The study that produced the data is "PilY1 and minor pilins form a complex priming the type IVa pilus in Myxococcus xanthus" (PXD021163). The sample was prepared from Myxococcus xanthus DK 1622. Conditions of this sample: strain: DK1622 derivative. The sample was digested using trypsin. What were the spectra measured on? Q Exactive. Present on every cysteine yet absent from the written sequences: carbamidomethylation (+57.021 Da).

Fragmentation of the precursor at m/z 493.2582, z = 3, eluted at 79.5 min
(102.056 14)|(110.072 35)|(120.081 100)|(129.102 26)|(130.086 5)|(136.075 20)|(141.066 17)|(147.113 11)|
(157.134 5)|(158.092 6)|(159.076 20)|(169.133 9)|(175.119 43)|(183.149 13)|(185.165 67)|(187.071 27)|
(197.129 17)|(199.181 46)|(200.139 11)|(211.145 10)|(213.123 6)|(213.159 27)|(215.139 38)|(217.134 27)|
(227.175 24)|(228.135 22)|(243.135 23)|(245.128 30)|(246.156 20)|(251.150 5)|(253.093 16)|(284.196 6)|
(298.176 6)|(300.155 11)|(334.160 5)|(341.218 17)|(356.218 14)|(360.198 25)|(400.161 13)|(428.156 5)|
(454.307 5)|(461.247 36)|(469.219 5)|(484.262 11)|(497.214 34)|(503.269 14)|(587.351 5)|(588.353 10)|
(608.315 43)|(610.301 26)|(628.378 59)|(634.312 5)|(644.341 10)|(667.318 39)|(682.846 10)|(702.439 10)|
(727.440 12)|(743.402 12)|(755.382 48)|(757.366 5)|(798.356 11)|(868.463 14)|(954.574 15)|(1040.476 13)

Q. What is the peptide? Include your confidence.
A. LPFDHIFFTGGAR [very high]

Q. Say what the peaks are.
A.
- Imm-H, 110.072
- Imm-F, 120.081
- y1-NH3, 158.092
- y1, 175.119
- a2, 183.149
- b2, 211.145
- y2, 246.156
- y4, 360.198
- internal-FDH, 400.161
- y5, 461.247
- internal-PFDH, 497.214
- y9(2+), 503.269
- y6, 608.315
- b5, 610.301
- y11(2+), 634.312
- y12(2+), 682.846
- y7, 755.382
- internal-PFDHIF, 757.366
- y8, 868.463